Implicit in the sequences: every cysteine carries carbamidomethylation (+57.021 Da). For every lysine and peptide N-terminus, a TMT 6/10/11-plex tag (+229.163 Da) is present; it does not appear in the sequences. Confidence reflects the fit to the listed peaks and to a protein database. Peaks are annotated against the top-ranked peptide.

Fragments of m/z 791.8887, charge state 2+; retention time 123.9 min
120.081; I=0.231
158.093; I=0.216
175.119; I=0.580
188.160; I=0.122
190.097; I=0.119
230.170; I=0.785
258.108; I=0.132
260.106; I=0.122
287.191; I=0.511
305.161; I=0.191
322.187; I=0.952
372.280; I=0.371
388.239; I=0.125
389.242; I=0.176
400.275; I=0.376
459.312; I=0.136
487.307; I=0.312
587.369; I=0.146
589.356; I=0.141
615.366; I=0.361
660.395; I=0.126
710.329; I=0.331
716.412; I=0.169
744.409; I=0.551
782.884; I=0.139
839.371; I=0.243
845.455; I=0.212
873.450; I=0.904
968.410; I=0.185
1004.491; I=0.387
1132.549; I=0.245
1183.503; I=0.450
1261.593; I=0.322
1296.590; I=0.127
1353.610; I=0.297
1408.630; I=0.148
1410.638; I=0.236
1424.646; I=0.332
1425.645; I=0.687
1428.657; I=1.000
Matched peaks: 175.119: y1; 322.187: y2; 710.329: y5; 839.371: y6; 968.410: y7; 1183.503: y9; 1296.590: y10; 287.191: b1; 400.275: b2; 487.307: b3; 615.366: b4; 744.409: b5; 873.450: b6; 1004.491: b7; 1132.549: b8; 1261.593: b9; 158.093: y1-17; 305.161: y2-17; 372.280: a2; 459.312: a3; 587.369: a4; 716.412: a5; 845.455: a6; 782.884: parent-18(2+); 258.108: int(QE); 260.106: int(MQ); 120.081: Imm-F; 230.170: cleaved tag
Assignment: GISQEQ(+0.98)MQEFR [near certain]
Formula: C64[13C]4H108N17[15N]O23S
Monoisotopic mass: 1581.7660 Da
Precursor mass error: -2.0 ppm
Share of listed intensity explained: 73%
Backbone bonds with an ion: 10 of 10
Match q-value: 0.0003
Source protein: Alpha-actinin-4 (ACTN4, O43707)
Taxon: Homo sapiens
Observed mass: 1581.763 Da
Residues whose order the peaks leave open: none

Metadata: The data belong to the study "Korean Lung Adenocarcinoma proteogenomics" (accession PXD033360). Organism: Homo sapiens. Recorded for this sample: material: lung tissue; clinical group: never-smoker lung adenocarcinoma without EGFR or ALK alteration; extract: tryptic peptides, high-pH reversed-phase fraction, global proteome; fraction: 10. Digestion enzyme: trypsin. Setup: Q Exactive, HCD.